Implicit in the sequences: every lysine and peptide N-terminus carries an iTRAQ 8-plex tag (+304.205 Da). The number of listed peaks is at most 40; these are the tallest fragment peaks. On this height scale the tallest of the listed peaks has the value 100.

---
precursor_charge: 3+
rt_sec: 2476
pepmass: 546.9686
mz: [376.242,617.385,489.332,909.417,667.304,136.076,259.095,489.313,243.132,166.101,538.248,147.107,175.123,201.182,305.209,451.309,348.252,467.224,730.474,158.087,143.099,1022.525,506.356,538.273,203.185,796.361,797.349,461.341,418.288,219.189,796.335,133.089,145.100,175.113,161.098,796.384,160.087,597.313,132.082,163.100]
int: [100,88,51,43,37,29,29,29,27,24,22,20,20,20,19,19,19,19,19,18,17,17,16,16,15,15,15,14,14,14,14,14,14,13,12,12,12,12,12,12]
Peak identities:
mz,ion
467.224,y3
538.273,y4
667.304,y5
796.335,y6
909.417,y7
1022.525,y8
376.242,b1
489.332,b2
617.385,b3
730.474,b4
348.252,a1
461.341,a2
243.132,int(LE)
136.076,immonium Y
305.209,cleaved tag
Best hit: AIQILEEAYER
ID confidence: 0.99
Monoisotopic mass: 1637.8931 Da | Bond coverage: 8 of 10 | Residues whose order the peaks leave open: Y9-R11

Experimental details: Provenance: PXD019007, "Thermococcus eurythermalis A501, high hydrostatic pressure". The sample is from Thermococcus eurythermalis. Experimental condition: strain: A501; material: cells; medium: Thermococcales rich medium; genome: CP008887-CP008888. enzyme=trypsin. Source instrument: TripleTOF 5600.